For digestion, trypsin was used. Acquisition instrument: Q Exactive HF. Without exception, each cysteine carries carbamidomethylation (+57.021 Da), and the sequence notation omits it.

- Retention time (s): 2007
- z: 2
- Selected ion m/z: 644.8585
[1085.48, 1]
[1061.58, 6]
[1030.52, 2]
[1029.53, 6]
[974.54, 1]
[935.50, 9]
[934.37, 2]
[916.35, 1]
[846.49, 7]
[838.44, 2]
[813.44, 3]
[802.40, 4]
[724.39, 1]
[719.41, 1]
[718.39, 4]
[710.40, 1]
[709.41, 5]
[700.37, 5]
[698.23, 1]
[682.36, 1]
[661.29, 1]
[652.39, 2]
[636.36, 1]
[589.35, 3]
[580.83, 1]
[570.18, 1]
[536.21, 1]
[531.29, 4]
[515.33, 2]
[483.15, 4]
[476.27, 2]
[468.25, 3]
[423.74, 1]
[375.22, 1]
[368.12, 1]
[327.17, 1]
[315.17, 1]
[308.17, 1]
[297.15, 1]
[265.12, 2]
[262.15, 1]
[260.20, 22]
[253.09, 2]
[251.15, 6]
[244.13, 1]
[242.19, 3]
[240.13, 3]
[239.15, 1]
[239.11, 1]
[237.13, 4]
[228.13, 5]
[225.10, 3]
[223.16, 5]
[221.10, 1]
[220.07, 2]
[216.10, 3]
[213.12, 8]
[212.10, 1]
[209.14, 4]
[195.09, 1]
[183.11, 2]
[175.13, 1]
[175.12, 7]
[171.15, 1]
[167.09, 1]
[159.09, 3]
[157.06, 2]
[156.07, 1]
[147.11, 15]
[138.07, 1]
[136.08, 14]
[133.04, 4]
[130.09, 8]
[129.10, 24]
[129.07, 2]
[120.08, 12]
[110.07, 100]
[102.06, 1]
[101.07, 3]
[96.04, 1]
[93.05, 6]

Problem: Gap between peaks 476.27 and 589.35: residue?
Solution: The residue mass of leucine or isoleucine (L/I) is 113.08, which matches the gap of 113.08.

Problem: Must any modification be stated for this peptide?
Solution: No reportable modification.

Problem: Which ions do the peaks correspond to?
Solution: [(147.11, "y1"), (260.20, "y2"), (375.22, "y3"), (476.27, "y4"), (589.35, "y5"), (718.39, "y6"), (846.49, "y7"), (974.54, "y8"), (1061.58, "y9"), (531.29, "y9++"), (580.83, "y10++"), (129.07, "b2"), (228.13, "b3"), (315.17, "b4"), (700.37, "b7"), (813.44, "b8"), (1029.53, "b10"), (129.10, "y1-H2O"), (130.09, "y1-NH3"), (242.19, "y2-H2O"), (297.15, "b4-H2O"), (682.36, "b7-H2O"), (101.07, "a2"), (244.13, "int. GVS"), (102.06, "imm. E")]

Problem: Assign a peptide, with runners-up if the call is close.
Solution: AGVSQKEITDLK [99%]

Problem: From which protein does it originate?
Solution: MIB/HERC2 domain-containing protein (DPMN_077952, A0A9D3YQA5), residues 88 to 99.

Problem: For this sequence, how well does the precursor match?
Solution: Calculation gives m/z 644.8590, hence an error of -0.8 ppm.

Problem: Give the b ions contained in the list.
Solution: b2, b3, b4, b7, b8 and b10.